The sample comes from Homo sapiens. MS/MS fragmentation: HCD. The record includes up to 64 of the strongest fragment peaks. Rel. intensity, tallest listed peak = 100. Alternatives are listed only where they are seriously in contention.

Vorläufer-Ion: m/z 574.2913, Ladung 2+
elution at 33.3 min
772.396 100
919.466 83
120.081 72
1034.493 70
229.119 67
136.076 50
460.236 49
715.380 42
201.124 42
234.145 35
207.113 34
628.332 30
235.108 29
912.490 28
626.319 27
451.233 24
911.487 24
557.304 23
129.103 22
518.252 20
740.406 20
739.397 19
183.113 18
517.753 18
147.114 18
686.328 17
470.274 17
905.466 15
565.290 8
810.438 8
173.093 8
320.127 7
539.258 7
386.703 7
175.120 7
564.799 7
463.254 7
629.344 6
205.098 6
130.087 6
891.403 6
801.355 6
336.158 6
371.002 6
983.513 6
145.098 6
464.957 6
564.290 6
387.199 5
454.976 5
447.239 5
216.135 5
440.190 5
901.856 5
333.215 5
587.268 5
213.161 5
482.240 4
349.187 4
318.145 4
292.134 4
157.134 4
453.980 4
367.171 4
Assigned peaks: 147.114 y1 +K; 234.145 y2 +S; 333.215 y3 +V; 470.274 y4 +H; 557.304 y5 +S; 715.380 y7 +SA; 772.396 y8 +G; 386.703 y8++; 919.466 y9 +F; 460.236 y9++; 1034.493 y10 +D; 517.753 y10++; 229.119 b2 +ID; 129.103 y1-H2O; 130.087 y1-NH3; 216.135 y2-H2O; 349.187 y7-H2O++; 451.233 y9-H2O++; 201.124 a2; 565.290 precursor-H2O++; 205.098 internal FG; 320.127 internal DFG; 120.081 imm F; 518.252 y10++ iso1
Best hit: IDFGSASHVSK
Chance of being right: 99%
Formula: C50H78N14O17
Error: +1.0 ppm
Share of listed intensity explained: 62%
Backbone bonds with an ion: 9 of 10
Observed mass: 1146.568 Da